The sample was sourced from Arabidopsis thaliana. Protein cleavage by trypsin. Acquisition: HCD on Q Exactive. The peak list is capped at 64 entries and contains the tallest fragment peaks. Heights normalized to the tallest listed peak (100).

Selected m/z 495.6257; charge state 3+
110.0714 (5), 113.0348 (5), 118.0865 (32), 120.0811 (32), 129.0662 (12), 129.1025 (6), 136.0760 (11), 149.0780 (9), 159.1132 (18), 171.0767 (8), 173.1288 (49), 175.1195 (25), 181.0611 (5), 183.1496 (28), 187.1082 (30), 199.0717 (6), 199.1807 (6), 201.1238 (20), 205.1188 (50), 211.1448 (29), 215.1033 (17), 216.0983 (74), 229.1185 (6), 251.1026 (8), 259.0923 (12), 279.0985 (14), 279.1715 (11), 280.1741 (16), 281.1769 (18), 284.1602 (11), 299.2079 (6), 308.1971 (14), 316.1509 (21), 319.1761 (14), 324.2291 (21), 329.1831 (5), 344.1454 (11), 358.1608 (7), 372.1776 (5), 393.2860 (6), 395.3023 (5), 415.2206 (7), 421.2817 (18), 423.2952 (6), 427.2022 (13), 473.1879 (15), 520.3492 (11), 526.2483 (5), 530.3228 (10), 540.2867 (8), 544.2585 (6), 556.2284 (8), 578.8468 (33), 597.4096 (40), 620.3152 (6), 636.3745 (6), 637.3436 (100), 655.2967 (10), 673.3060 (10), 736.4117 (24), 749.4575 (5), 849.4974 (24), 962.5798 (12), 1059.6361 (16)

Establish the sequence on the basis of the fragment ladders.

The neutral mass is 1483.855 Da for the 3+ precursor at m/z 495.6257.

y ladder from the C-terminus, baseline water + proton = 19.018:
y1 175.1195: +156.1017 = R
y3 427.2022: +252.0827 = tentatively D + H, order unknown
y4 540.2867: +113.0845 = L/I
y5 637.3436: +97.0569 = P
y6 736.4117: +99.0681 = V
y7 849.4974: +113.0857 = L/I
y8 962.5798: +113.0824 = L/I
y9 1059.6361: +97.0563 = P
Difference between MH+ and the last y ion: 425.23 = a gap (residues unknown)

Starting from a proton (1.007), the b series reads from the N-terminus:
b2 216.0983: +215.0910 = tentatively N + T, or Q + S, order unknown
b3 329.1831: +113.0848 = L/I
b 636.3745: +307.1914 = a gap (residues unknown)
b 749.4575: +113.0830 = L/I

b 329.1831 plus y 1059.6361 differs from the neutral mass plus two protons by 97.05 = P

Reading, N- to C-terminus: (215.0910 Da)LPPLLVPL(252.0827 Da)R (unresolved stretches are given as masses). Read L as L or I.

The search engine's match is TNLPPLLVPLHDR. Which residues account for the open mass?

215.0910: TN, 215.091 by calculation
252.0827: HD, 252.086 by calculation
Total: 1483.851 Da calculated, 1483.855 Da from the precursor.

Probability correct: 0.99
Identified fragments: {"immonium H": 110.0714, "y1": 175.1195, "b2-NH3": 199.0717, "b2": 216.0983, "int LPP": 308.1971, "y5++": 319.1761, "int PLL": 324.2291, "b3": 329.1831, "int LPPL": 421.2817, "int PLLV": 423.2952, "y3": 427.2022, "int PPLLV": 520.3492, "y9++": 530.3228, "y4": 540.2867, "y10++": 578.8468, "y5-NH3": 620.3152, "b6": 636.3745, "y5": 637.3436, "y6": 736.4117, "b7": 749.4575, "y7": 849.4974, "y8": 962.5798, "y9": 1059.6361}